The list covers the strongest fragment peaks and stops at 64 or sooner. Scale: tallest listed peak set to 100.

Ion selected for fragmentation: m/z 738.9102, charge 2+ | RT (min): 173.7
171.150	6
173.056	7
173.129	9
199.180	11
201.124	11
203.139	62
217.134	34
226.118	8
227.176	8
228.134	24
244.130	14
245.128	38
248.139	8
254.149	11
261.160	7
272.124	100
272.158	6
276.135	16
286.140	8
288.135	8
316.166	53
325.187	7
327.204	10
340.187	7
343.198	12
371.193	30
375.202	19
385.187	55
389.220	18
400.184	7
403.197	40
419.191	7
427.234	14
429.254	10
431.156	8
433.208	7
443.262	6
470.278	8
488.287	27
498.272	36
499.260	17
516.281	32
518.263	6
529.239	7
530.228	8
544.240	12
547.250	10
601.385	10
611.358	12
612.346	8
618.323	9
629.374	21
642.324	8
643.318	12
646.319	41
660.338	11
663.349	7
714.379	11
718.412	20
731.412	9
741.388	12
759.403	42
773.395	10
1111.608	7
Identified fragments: b(3) = 272.12, y(2) = 203.14, int. PFA = 316.17, b(7) = 759.40, b(6) = 646.32, int. PFAS = 403.20, int. PFASL = 516.28, b(4) = 371.19, int. VQFI = 488.29, y(7) = 718.41, int. VQF = 375.20, int. QFI = 389.22, a(3) = 244.13, b(7)-H2O = 741.39, a(4) = 343.20, int. ASL-H2O = 254.15, int. VVQ = 327.20, a(7) = 731.41, a(6) = 618.32, b(2) = 173.06, int. ASL = 272.16
Peptide: GDVVQFIPFASLLA (confidence 0.99)
PTMs: none
Elemental formula: C71H109N15O19
Calculated monoisotopic mass: 1475.8024 Da
Precursor error: +2.3 ppm
Explained intensity: 51%
Backbone bonds with an ion: 6 of 13
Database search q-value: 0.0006
From protein: Molybdopterin molybdenumtransferase (moeA, Q1LLY3)
Protein's organism: Cupriavidus metallidurans
Stretches of unproven order: G1-D2, Q5-F6, P8-L12, L13-A14

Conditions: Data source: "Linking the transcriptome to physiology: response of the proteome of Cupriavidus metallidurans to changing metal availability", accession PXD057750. Organism(s): Cupriavidus metallidurans CH34. Sample conditions: medium: Tris-buffered mineral salt medium with sodium gluconate. Protein digestion was performed with trypsin. The spectra come from Orbitrap Exploris 480, and fragmentation was by HCD.